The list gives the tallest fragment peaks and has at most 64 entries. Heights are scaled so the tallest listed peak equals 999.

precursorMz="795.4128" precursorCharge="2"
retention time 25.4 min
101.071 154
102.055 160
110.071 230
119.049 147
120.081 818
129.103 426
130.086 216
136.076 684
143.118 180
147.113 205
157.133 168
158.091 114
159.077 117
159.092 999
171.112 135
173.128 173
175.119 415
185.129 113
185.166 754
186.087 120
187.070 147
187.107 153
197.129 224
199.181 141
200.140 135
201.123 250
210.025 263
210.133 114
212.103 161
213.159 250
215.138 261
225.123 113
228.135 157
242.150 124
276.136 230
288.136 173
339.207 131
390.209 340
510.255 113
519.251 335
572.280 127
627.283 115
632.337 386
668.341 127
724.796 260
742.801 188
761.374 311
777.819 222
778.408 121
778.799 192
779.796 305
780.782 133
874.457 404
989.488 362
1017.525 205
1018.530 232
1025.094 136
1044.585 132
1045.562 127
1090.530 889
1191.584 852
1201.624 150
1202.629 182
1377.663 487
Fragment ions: imm W = 159.092, y10 = 1090.530, y11 = 1191.584, a2 = 185.166, y12 = 1377.663, y1 = 175.119, y8 = 874.457, y6 = 632.337, y9 = 989.488, y4 = 390.209, y5 = 519.251, y7 = 761.374, b2 = 213.159, WT internal = 288.136, imm E = 102.055, EG internal = 187.070, SA internal = 159.077, y1-NH3 = 158.091
Ranking: {"VIWTTDLEIEGSAR": "99%"}
Elemental formula: C70H112N18O24 | Calculated mass: 1588.8097 Da | Intensity explained: 45% | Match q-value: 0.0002 | Taxon: Vibrio cholerae | Observed mass: 1588.811 Da | Stretches of unproven order: V1-I2, G11-A13

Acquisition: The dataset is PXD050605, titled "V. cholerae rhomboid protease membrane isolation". The sample is from Vibrio cholerae O1 biovar El Tor str. N16961. Conditions of this sample: strain: N16961; material: membrane fraction; fraction: gel band 10. Cleavage enzyme: trypsin. The instrument used was Orbitrap Fusion Lumos.